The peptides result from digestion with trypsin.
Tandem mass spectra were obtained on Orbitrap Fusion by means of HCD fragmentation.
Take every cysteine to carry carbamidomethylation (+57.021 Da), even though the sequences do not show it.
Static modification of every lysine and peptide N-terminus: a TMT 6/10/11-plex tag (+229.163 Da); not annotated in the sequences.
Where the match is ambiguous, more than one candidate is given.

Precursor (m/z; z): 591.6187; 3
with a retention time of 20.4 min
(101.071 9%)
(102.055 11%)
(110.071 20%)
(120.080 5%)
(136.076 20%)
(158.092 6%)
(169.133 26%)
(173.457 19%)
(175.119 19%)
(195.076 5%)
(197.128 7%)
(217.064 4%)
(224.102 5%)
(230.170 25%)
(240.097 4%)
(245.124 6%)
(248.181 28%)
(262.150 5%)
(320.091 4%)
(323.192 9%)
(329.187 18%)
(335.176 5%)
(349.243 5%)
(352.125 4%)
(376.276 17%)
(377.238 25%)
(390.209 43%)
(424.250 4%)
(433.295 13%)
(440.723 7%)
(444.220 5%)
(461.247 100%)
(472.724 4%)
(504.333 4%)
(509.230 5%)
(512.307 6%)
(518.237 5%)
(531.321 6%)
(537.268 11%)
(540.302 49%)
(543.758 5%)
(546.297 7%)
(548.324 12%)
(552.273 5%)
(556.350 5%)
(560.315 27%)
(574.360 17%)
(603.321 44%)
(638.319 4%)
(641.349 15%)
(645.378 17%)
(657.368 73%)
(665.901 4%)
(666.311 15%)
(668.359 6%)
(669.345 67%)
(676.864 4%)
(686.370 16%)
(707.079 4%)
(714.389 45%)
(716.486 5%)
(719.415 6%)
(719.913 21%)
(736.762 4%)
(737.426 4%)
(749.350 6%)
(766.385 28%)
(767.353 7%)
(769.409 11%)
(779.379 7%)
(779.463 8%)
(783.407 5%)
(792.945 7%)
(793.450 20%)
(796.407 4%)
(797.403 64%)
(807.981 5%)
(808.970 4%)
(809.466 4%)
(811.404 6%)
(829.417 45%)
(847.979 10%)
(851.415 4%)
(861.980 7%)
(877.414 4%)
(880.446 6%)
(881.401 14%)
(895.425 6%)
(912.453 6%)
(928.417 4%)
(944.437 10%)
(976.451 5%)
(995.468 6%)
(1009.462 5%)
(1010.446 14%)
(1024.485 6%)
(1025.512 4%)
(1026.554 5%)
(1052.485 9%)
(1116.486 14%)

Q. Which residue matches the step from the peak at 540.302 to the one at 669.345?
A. The gap amounts to 129.043; the matching residue is glutamate (E) at residue mass 129.043.

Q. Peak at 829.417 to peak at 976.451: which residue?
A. The spacing comes out at 147.034. That corresponds to methionine (M) with oxidation, residue mass 147.035.

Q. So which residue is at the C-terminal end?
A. R = arginine.

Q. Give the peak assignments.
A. 175.119 y1 +R; 262.150 y2 +S; 390.209 y4 +GA; 461.247 y5 +A; 560.315 y6 +V; 657.368 y7 +P; 329.187 y7++; 714.389 y8 +G; 829.417 y9 +N(+0.98); 976.451 y10 +M(+15.99); 377.238 b1 +F; 540.302 b2 +Y; 669.345 b3 +E; 797.403 b4 +Q; 944.437 b5 +M(+15.99); 1116.486 b7 +N(+0.98)G; 158.092 y1-NH3; 245.124 y2-NH3; 444.220 y5-NH3; 811.404 y9-H2O; 912.453 y10-CH4SO; 543.758 y11-H2O++; 995.468 b6-CH4SO; 1052.485 b7-CH4SO; 349.243 a1; 512.307 a2; 641.349 a3; 769.409 a4; 169.133 internal-PV-CO; 197.128 internal-PV; 320.091 internal-M(+15.99)N(+0.98)G; 101.071 imm(Q); 102.055 imm(E); 120.080 imm(F); 136.076 imm(Y); 230.170 whole tag

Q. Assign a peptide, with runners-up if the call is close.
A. FYEQM(+15.99)N(+0.98)GPVAGASR
Confidence: 99%